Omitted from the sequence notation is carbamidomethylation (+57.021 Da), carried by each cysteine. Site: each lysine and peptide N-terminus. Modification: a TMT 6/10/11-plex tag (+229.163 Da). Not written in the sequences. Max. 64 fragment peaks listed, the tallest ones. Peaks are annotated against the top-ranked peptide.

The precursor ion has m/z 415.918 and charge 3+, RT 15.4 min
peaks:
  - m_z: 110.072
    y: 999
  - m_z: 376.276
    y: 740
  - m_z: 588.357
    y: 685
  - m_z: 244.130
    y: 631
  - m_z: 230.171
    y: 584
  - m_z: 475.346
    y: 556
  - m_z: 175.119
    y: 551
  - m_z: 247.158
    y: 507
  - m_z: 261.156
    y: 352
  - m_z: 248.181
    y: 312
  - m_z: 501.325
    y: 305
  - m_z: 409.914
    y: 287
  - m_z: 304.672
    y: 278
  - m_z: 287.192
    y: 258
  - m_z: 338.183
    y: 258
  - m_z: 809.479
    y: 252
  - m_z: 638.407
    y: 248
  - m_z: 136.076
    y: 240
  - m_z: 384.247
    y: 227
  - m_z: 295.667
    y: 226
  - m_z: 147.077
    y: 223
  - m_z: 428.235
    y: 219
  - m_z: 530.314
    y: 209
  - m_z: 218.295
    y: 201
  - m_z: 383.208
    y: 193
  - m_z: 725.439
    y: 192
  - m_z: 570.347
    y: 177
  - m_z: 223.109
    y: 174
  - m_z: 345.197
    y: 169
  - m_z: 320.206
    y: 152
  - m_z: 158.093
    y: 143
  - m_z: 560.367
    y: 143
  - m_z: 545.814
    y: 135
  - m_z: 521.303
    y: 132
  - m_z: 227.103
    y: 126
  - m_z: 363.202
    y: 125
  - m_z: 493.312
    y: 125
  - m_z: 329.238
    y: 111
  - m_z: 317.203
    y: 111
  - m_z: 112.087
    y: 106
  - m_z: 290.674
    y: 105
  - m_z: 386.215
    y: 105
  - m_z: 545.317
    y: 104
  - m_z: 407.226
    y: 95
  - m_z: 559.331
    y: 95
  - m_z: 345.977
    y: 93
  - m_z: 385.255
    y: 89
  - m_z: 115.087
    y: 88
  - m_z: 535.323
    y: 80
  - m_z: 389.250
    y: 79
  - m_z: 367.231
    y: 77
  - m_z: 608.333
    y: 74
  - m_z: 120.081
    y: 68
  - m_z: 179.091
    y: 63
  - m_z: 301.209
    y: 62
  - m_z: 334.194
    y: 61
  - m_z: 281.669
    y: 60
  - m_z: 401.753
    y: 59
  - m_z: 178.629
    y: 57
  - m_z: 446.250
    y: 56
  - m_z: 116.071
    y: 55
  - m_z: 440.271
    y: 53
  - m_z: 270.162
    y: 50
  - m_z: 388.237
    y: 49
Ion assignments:
110.072  imm H
136.076  imm Y
230.171  cleaved tag
261.156  b3(2+)
287.192  b1
295.667  b4-H2O(2+)
304.672  b4(2+)
376.276  y1
384.247  b2
409.914  prec-H2O(3+)
475.346  y2
493.312  a3
521.303  b3
608.333  b4
638.407  y3
725.439  y4
Call: GPHSYVK
Conf.: 0.99
Also possible: none
Molecular formula: C52[13C]8H94N12[15N]2O14 | Calculated monoisotopic mass: 1244.7283 Da | Matched intensity: 41% | Bond coverage: 6 of 6 | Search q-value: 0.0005 | Source protein: Lathosterol oxidase (Sc5d, Q9EQS5) | Location: 264-270 | Organism: Rattus norvegicus

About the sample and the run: The sample analysed here came from Rattus norvegicus. Recorded for this sample: material: adenohypophysis; multiplexed conditions: negative control and GnRH (gonadorelin) treated. The proteins underwent trypsin digestion. Note that the data were acquired on Q Exactive HF with HCD fragmentation.